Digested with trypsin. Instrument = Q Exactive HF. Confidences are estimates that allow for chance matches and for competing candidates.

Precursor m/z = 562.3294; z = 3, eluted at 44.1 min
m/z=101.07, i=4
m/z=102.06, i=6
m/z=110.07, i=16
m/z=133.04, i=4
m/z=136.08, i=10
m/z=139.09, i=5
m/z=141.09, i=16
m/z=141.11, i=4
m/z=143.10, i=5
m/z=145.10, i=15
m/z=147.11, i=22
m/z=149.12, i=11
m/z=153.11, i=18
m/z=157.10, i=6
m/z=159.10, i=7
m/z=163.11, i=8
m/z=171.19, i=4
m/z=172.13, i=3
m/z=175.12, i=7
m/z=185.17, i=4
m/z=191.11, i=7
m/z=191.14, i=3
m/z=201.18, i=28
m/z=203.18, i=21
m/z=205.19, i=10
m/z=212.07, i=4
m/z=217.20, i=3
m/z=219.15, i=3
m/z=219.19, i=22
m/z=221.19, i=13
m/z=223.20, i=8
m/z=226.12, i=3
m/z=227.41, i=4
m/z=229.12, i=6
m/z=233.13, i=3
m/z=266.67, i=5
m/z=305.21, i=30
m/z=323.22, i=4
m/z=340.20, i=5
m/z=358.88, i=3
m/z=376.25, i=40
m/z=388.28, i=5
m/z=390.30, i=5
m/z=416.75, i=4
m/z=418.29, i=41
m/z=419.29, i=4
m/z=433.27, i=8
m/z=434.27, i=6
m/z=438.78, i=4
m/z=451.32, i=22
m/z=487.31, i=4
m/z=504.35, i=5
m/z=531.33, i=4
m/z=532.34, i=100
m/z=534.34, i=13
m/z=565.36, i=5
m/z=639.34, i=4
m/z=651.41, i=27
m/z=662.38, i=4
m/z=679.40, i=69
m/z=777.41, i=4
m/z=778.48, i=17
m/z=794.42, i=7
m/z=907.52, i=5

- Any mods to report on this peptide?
  Yes - an iTRAQ 8-plex tag on the N-terminus and an iTRAQ 8-plex tag on K9.

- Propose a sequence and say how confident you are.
  (itraq8)-INFVIDNNK(itraq8)
Conf.: confident, 99%

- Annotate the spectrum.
    532.34 b2
  679.40 b3
  418.29 b1
  305.21 whole tag
  651.41 a3
  451.32 y1
  778.48 b4
  794.42 y4
  565.36 y2
  390.30 a1
  907.52 y5
  340.20 y3^2+
  504.35 a2
  777.41 y4-NH3
  662.38 b3-NH3

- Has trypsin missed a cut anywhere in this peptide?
  The peptide contains none.